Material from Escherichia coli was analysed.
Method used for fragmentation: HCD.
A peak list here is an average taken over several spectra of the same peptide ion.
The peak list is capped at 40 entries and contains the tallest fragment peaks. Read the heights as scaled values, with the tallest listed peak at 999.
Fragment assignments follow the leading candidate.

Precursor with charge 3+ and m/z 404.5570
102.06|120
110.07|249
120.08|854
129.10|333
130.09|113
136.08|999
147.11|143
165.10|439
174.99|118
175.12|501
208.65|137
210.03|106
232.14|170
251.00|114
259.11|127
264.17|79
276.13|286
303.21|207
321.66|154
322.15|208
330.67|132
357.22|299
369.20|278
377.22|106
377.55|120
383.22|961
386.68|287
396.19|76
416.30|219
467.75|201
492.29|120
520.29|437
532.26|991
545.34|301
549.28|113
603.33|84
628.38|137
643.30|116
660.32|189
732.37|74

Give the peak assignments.
ion	m/z
y1 +R	175.12
y2 +K	303.21
y3 +L	416.30
y3^2	208.65
y4 +E	545.34
b3 +RVT	357.22
b4 +Y	520.29
y4-H2O^2	264.17
y5-CH4SO	628.38
b2-NH3^2	120.08
b5-CH4SO	603.33
b6-CH4SO	732.37
a4	492.29
precursor-CH4SO^3	383.22
imm. E	102.06
imm. Y	136.08

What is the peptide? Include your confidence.
- RVTYM[Oxidation]ELKR	0.99

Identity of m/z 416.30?
mz=416.30; ion=y3; description=the last 3 residues (LKR), charge 1+